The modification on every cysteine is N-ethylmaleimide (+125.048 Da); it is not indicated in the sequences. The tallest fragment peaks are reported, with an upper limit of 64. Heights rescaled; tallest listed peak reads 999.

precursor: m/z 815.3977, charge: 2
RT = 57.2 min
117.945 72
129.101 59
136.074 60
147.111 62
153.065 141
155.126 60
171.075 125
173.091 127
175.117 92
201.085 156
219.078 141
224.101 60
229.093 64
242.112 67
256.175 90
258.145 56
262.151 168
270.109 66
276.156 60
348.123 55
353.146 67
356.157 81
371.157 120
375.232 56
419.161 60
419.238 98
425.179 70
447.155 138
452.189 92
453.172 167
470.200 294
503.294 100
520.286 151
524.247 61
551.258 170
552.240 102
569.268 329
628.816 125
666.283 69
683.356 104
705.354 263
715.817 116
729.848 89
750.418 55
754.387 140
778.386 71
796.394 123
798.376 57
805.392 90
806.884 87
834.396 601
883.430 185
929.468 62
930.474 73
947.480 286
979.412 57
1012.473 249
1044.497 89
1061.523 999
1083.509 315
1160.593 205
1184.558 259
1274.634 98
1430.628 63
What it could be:
  (ac)-AGANNVNIESDQISR (less likely)
Assignments: 1061.523 [y9] | 834.396 [y7] | 569.268 [b6] | 470.200 [b5] | 947.480 [y8] | 705.354 [y6] | 1012.473 [b10] | 1160.593 [y10] | 551.258 [b6-H2O] | 262.151 [y2] | 453.172 [b5-NH3] | 153.065 [b2-H2O] | 171.075 [b2] | 628.816 [y11-H2O^2+] | 796.394 [b8] | 552.240 [b6-NH3] | 503.294 [y4] | 1274.634 [y11] | 175.117 [y1] | 452.189 [b5-H2O] | 1044.497 [y9-NH3] | 806.884 [prec-NH3^2+] | 356.157 [b4] | 778.386 [b8-H2O] | 666.283 [b7-NH3] | 242.112 [b3] | 229.093 [int(NN)] | 929.468 [y8-H2O] | 224.101 [b3-H2O] | 375.232 [y3]

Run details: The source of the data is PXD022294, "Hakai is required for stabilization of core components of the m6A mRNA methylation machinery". organism=Drosophila melanogaster. Sample conditions: strain: S2R+; material: cells; silac mix: Hakai knockdown (heavy) vs lacZ control knockdown (light), forward. The digesting enzyme was trypsin. Spectra from Q Exactive Plus, fragmentation method HCD.